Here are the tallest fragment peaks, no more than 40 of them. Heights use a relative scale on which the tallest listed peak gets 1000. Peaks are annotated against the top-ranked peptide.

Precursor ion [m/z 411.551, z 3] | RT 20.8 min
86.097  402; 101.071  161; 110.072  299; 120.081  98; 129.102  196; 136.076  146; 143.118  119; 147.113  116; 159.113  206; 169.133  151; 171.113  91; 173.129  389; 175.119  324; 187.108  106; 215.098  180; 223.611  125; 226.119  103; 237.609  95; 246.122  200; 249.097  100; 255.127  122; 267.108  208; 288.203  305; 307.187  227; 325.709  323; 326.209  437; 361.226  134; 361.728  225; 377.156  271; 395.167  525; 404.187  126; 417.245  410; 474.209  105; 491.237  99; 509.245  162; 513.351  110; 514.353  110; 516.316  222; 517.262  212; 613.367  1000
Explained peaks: 86.097 = imm(L/I) | 101.071 = imm(Q) | 110.072 = imm(H) | 175.119 = y1 | 226.119 = QP internal | 237.609 = b4-H2O^2 | 249.097 = b2-H2O | 267.108 = b2 | 288.203 = y2 | 307.187 = y5^2 | 377.156 = b3-H2O | 395.167 = b3 | 417.245 = y3 | 474.209 = b4-H2O | 491.237 = HQPQ internal | 516.316 = y4 | 613.367 = y5
Sequence: EHQPQPVELR (confidence 99%)
Mods: none
Share of listed intensity explained: 54%
Backbone bonds with an ion: 7 of 9
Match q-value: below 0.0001
From protein: histidine kinase (Pden_0047, A1AY20)
Species: Paracoccus denitrificans
Neutral mass: 1231.631 Da
Order not fixed by the main ion series: E1-H2, P4-Q5

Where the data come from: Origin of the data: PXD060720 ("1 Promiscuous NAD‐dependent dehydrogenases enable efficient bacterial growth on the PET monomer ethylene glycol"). Sample from Paracoccus denitrificans SD1. Conditions of this sample: material: cells. Protein digestion was performed with trypsin. Spectra were acquired by HCD fragmentation; the instrument was Orbitrap Exploris 480.